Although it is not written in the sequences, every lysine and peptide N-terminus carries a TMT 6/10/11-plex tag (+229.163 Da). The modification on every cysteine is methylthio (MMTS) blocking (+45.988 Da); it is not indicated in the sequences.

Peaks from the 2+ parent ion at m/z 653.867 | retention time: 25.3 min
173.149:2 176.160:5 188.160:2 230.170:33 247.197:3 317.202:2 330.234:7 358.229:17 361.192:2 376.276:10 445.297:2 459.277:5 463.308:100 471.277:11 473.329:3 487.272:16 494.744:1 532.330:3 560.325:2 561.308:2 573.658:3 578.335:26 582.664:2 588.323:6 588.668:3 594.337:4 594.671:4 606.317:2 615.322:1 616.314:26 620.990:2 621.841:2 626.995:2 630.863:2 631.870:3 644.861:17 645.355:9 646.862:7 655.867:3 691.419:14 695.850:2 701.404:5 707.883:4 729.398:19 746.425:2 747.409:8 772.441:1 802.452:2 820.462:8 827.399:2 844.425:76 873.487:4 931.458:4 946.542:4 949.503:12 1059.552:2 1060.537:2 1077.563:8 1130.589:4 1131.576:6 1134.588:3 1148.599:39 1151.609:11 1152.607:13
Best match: QEELN(+0.98)SK [high, 99%]
Mods: deamidation on N5
Molecular formula: C50[13C]8H97N11[15N]2O20
Theoretical neutral mass: 1305.7182 Da
Bonds covered: 6 of 6
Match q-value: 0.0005
Protein: Myosin light chain 3 (Myl3, P09542)
Location: 110-116
Organism: Mus musculus
Measured neutral mass: 1305.719 Da
Order not fixed by the main ion series: none
Peak identities: 230.17 = cleaved tag, 330.23 = a_1, 358.23 = b_1, 376.28 = y_1, 445.30 = y_2-H2O, 459.28 = a_2, 463.31 = y_2, 487.27 = b_2, 560.33 = y_3-H2O, 561.31 = y_3-NH3, 578.34 = y_3, 588.32 = a_3, 616.31 = b_3, 644.86 = precursor-H2O++, 645.36 = precursor-NH3++, 691.42 = y_4, 701.40 = a_4, 729.40 = b_4, 802.45 = y_5-H2O, 820.46 = y_5, 827.40 = b_5-NH3, 844.43 = b_5, 931.46 = b_6, 949.50 = y_6

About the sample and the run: This one is from Mus musculus. Recorded for this sample: strain: C57BL/6J; material: quadriceps muscle; extract: TiO2 phosphopeptide enrichment (acetyl-lysine flow-through); sex: male; mixed groups: young, aged, aged + Corylin, pooled reference. The digest was prepared with trypsin. Recorded on Orbitrap Fusion Lumos.